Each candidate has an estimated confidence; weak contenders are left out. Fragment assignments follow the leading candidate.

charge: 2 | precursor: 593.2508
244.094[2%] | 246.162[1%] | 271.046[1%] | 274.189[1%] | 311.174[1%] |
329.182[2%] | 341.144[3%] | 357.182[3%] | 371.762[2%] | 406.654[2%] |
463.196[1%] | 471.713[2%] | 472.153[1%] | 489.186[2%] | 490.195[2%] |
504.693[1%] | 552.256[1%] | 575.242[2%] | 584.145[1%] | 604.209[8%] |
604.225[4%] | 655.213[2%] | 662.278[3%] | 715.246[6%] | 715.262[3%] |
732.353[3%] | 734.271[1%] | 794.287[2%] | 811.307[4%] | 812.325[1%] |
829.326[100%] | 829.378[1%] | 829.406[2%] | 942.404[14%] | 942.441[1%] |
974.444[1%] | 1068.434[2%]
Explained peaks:
y3 489.186
y4 604.209
y6 829.326
y7 942.404
y7(2+) 471.713
b2 244.094
b3 357.182
y3-NH3 472.153
y5-NH3 715.246
y6-H2O 811.307
y6-NH3(2+) 406.654
y7-NH3(2+) 463.196
a3 329.182
PQD internal 341.144
PQDY(ph)A internal 655.213
Sequences that fit:
  ENLPQDY(ph)AR [confident]
Monoisotopic mass: 1184.4863 Da
Error: +0.6 ppm
Backbone bonds with an ion: 4 of 8
Source protein: Pre-rRNA-processing protein TSR1 homolog (TSR1, Q2NL82)
Taxon: Homo sapiens

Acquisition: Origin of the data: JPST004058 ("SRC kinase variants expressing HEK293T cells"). Species sampled: Homo sapiens. Sample conditions: strain: HEK293T; material: cell lysate; extract: TiO2 phosphopeptide enrichment. Enzymatic digestion was performed using trypsin.